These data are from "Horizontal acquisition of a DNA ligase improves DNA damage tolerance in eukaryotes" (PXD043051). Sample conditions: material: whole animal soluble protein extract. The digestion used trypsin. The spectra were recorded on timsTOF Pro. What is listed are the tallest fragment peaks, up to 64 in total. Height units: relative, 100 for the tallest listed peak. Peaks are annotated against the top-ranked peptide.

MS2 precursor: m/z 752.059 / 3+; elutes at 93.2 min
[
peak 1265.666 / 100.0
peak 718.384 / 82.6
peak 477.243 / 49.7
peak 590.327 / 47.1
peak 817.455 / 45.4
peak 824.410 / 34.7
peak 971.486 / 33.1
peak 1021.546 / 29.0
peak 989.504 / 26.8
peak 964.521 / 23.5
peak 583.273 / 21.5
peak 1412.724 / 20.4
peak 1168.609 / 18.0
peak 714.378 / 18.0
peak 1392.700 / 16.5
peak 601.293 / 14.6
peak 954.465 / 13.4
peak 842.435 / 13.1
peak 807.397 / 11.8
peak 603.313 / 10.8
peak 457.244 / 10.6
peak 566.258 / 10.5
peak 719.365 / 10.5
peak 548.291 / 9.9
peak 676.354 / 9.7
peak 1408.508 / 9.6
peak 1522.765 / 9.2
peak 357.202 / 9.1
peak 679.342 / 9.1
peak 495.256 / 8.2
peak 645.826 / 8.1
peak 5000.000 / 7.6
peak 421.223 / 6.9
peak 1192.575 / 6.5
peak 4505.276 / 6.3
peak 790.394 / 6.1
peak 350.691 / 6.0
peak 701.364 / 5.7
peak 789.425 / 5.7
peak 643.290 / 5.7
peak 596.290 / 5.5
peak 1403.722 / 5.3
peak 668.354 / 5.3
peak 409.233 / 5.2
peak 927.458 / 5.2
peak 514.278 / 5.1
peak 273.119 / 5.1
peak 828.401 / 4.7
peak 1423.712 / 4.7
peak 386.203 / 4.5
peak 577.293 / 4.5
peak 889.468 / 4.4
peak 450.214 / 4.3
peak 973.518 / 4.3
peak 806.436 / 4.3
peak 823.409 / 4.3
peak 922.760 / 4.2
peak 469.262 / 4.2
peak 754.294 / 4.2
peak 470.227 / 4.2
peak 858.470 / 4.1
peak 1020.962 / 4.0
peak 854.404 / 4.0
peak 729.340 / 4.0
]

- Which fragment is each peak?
  477.243 (y4), 590.327 (y5), 718.384 (y6), 817.455 (y7), 409.233 (y7²⁺), 964.521 (y8), 1021.546 (y9), 1168.609 (y10), 1265.666 (y11), 1412.724 (y12), 273.119 (b3), 386.203 (b4), 601.293 (b6), 714.378 (b7), 842.435 (b8), 989.504 (b9), 701.364 (y6-NH3), 350.691 (y6-H2O²⁺), 1522.765 (y13-H2O), 470.227 (b5-NH3), 971.486 (b9-H2O), 548.291 (internal-PFGFV)

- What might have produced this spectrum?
    TNGITNLQFPFGFVQLSTNR (prob. 99%)

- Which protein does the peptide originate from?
  Sialate O-acetylesterase domain-containing protein (EDS130_LOCUS38326, A0A815NGJ9, Adineta ricciae), residues 309 to 328 (not unique: other genes encoding it, 3).

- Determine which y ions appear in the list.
  y4, y5, y6, y7, y8, y9, y10, y11 and y12.